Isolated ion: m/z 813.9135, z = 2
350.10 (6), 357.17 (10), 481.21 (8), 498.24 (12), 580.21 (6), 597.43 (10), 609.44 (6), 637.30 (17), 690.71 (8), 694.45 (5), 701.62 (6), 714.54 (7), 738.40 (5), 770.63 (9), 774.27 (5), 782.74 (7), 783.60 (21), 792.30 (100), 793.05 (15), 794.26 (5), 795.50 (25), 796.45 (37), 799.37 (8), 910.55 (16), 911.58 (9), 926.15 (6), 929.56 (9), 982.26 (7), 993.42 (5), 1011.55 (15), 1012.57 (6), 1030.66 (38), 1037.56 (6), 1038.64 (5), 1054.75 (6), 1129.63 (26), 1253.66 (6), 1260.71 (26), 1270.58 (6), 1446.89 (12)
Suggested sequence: [Carbamyl]-HSVMVTDLQTDPLK
Match confidence: good
Modified residues: carbamylation on the N-terminus | Formula: C69H115N19O24S | Error: +2.5 ppm
Assignments: [(1030.66, "y9+"), (796.45, "y7-H2O+ or b7-NH3+"), (1260.71, "y11+"), (1129.63, "y10+"), (795.50, "b7-H2O+"), (1446.89, "y13+"), (498.24, "b4+"), (597.43, "b5+"), (357.17, "y3+"), (929.56, "y8+"), (481.21, "b4-NH3+"), (1054.75, "b9+"), (1270.58, "b11+"), (701.62, "y6+"), (1253.66, "b11-NH3+"), (1037.56, "b9-NH3+")]

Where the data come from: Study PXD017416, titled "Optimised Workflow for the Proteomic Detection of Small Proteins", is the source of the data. Derived from Bacillus subtilis subsp. subtilis str. 168. Conditions of this sample: strain: 168 trp+; material: cells; extract: Lys-C digest; method: LTQ Orbitrap Elite, CID. Precursors were fragmented using CID. Fragment masses are of low resolution, good to about 0.5 m/z.